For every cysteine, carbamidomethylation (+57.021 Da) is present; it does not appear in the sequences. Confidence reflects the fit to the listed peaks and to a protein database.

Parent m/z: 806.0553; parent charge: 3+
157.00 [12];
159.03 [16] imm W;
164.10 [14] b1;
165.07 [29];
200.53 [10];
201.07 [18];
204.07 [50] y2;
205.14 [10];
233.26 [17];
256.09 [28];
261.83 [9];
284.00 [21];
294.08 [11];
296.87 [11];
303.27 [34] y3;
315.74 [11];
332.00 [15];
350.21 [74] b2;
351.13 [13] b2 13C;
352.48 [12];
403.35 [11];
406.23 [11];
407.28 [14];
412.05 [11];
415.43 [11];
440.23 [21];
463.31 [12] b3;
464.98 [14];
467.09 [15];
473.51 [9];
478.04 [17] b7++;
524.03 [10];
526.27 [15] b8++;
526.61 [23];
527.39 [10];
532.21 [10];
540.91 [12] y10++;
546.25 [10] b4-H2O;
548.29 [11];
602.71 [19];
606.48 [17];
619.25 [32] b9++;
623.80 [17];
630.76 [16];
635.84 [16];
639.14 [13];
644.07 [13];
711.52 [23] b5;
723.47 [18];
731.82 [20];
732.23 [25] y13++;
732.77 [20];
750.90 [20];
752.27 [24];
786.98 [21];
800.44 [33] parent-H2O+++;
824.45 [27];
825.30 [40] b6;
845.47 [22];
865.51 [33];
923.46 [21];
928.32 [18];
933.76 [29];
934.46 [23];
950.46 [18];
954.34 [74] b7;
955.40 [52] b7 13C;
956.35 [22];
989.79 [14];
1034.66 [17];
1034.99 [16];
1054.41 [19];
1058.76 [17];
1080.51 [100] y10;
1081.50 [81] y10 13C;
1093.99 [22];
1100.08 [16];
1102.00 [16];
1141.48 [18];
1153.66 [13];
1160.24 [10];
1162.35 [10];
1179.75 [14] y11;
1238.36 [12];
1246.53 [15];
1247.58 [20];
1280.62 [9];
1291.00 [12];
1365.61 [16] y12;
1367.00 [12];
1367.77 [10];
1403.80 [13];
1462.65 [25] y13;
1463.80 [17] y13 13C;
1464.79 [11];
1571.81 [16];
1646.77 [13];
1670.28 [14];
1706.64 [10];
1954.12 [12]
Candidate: (+26.02)-HWITFNEPWVFSHAGYDVGK (0.90)
Theoretical neutral mass: 2415.1437 Da | Mass error: +0.2 ppm | Observed mass: 2415.144 Da | Order not shown by the fragments: T4-F5, F11-D17, G19-K20

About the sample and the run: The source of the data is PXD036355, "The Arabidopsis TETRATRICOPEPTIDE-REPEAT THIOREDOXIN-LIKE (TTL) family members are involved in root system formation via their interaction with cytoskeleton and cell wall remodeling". The sample is from Arabidopsis thaliana. Sample conditions: material: seedlings (2-week-old); extract: anti-GFP immunoprecipitate. Proteins were subjected to digestion with trypsin. The peptides were measured on Orbitrap Fusion. Fragment m/z values are accurate only to about 0.5.